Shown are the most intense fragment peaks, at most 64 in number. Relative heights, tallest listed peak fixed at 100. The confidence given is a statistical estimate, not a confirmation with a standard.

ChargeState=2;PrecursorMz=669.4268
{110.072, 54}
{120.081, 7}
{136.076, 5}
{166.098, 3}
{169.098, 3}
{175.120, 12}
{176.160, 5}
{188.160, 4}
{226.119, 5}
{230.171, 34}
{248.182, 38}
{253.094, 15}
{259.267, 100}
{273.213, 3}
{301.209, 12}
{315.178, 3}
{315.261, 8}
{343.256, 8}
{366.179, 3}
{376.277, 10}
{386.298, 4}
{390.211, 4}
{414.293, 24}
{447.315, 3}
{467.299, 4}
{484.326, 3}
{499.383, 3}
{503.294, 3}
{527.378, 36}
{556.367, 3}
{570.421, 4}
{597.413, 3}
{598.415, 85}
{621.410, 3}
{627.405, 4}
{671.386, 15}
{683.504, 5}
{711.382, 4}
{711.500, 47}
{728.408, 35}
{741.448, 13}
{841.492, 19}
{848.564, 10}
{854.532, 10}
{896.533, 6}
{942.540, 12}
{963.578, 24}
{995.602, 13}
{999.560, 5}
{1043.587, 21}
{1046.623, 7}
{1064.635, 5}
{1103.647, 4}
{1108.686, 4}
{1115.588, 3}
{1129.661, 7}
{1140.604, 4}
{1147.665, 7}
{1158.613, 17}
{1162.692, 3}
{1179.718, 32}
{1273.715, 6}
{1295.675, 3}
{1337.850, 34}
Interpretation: (tmt)-IVNANLPIVR (prob. 90%)
Modified residues: a TMT 6/10/11-plex tag on the N-terminus; Elemental formula: C58[13C]4H109N16[15N]O15; Mass error: -0.2 ppm; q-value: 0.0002; Measured neutral mass: 1336.839 Da; Stretches of unproven order: P7-V9
Peak labels:
{110.072, 54} unknown
{120.081, 7} unknown
{136.076, 5} unknown
{166.098, 3} unknown
{169.098, 3} unknown
{175.120, 12} y1
{176.160, 5} unknown
{188.160, 4} unknown
{226.119, 5} unknown
{230.171, 34} tag ion
{248.182, 38} unknown
{253.094, 15} unknown
{259.267, 100} unknown
{273.213, 3} unknown
{301.209, 12} unknown
{315.178, 3} unknown
{315.261, 8} a1
{343.256, 8} b1
{366.179, 3} unknown
{376.277, 10} unknown
{386.298, 4} unknown
{390.211, 4} unknown
{414.293, 24} unknown
{447.315, 3} unknown
{467.299, 4} y4-17
{484.326, 3} y4
{499.383, 3} unknown
{503.294, 3} unknown
{527.378, 36} unknown
{556.367, 3} b3
{570.421, 4} unknown
{597.413, 3} y5
{598.415, 85} unknown
{621.410, 3} unknown
{627.405, 4} b4
{671.386, 15} unknown
{683.504, 5} unknown
{711.382, 4} unknown
{711.500, 47} unknown
{728.408, 35} unknown
{741.448, 13} b5
{841.492, 19} unknown
{848.564, 10} unknown
{854.532, 10} b6
{896.533, 6} y8
{942.540, 12} unknown
{963.578, 24} unknown
{995.602, 13} y9
{999.560, 5} unknown
{1043.587, 21} unknown
{1046.623, 7} unknown
{1064.635, 5} unknown
{1103.647, 4} unknown
{1108.686, 4} unknown
{1115.588, 3} unknown
{1129.661, 7} unknown
{1140.604, 4} unknown
{1147.665, 7} unknown
{1158.613, 17} unknown
{1162.692, 3} unknown
{1179.718, 32} unknown
{1273.715, 6} unknown
{1295.675, 3} unknown
{1337.850, 34} parent

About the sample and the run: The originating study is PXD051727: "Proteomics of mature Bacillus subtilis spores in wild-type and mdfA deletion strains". This one is from Bacillus subtilis PY79. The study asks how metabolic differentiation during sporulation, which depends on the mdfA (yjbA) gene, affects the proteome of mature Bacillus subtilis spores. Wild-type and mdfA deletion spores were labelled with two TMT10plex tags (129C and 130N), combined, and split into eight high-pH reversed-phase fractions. The sample: strain: PY79; material: mature spores; extract: high pH reversed-phase peptide fraction; fraction: 7. Digested with trypsin. What were the spectra measured on? Orbitrap Fusion.